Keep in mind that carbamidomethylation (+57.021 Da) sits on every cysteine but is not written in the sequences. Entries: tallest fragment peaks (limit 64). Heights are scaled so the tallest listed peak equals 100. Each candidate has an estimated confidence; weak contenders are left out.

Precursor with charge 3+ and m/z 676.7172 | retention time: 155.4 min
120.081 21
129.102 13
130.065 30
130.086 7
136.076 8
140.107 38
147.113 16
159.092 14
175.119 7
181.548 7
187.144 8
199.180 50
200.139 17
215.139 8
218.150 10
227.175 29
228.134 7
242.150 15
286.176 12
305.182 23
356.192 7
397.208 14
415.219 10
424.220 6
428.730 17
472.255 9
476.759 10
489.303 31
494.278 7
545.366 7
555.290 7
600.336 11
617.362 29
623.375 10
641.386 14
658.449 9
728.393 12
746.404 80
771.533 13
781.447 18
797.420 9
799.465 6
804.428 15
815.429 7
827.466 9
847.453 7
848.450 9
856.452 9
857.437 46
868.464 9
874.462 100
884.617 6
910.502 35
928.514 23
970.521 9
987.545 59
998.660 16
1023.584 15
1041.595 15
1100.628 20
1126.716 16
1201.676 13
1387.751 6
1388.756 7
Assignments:
147.113	y1
218.150	y2
305.182	y3
489.303	y4
617.362	y5
746.404	y6
874.462	y7
987.545	y8
494.278	y8²⁺
1100.628	y9
1201.676	y10
1387.751	y11
227.175	b2
641.386	b5
827.466	b6
928.514	b7
1041.595	b8
129.102	y1-H2O
130.086	y1-NH3
200.139	y2-H2O
600.336	y5-NH3
728.393	y6-H2O
856.452	y7-H2O
857.437	y7-NH3
428.730	y7-H2O²⁺
970.521	y8-NH3
623.375	b5-H2O
910.502	b7-H2O
1023.584	b8-H2O
199.180	a2
187.144	TL-CO internal
215.139	TL internal
242.150	LQ internal
286.176	TK[+56.0262] internal
397.208	ETK[+56.0262]-H2O internal
415.219	ETK[+56.0262] internal
472.255	TK[+56.0262]W internal
159.092	imm W
1388.756	y11 isotope
Leading candidate: LLETK[+56.0262]WTLLQEQK[+56.0262]SAK
Certainty: good, 90%
Modifications: propionylation on K5 and propionylation on K13; Elemental formula: C93H154N22O28; Theoretical neutral mass: 2027.1303 Da; Mass error: -0.3 ppm; Explained intensity: 74%; Bond coverage: 12 of 15; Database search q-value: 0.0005; Neutral mass: 2027.130 Da; Residues the ladder does not order: E3-K5

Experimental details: Species listed for the study: Escherichia coli and Homo sapiens. The sample: strain: A549; material: cells; treatment: 4% formaldehyde fixation; dose: 1 mM labeling reagent; time: 30 min labeling; medium: Ham's F-12K with 10% FBS. Digestion was done with trypsin. Instrument and fragmentation method: Orbitrap Eclipse, HCD.